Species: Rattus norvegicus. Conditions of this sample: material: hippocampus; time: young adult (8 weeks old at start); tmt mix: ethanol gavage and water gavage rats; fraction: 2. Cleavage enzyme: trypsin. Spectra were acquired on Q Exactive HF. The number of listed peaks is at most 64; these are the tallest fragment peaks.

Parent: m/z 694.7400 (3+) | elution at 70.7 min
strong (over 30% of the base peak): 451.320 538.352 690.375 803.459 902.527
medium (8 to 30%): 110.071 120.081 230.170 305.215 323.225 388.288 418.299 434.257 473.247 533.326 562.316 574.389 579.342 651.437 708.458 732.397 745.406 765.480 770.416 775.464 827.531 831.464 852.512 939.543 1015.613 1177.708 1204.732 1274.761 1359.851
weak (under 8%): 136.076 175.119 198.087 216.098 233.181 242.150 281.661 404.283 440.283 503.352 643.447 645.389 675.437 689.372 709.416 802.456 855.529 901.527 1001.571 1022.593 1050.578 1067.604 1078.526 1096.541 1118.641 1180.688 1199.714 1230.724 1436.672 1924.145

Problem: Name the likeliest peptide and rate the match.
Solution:
- [+304.2071]-EQQIVIQSSGGLSK[+304.2071] 99%

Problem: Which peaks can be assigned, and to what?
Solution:
198.09,int. QS-H2O
216.10,int. QS
242.15,int. QI
305.22,cleaved tag
434.26,b1
451.32,y1
538.35,y2
562.32,b2
651.44,y3
690.38,b3
708.46,y4
765.48,y5
775.46,a4
803.46,b4
852.51,y6
902.53,b5
939.54,y7
1015.61,b6
1050.58,y8-NH3
1067.60,y8
1180.69,y9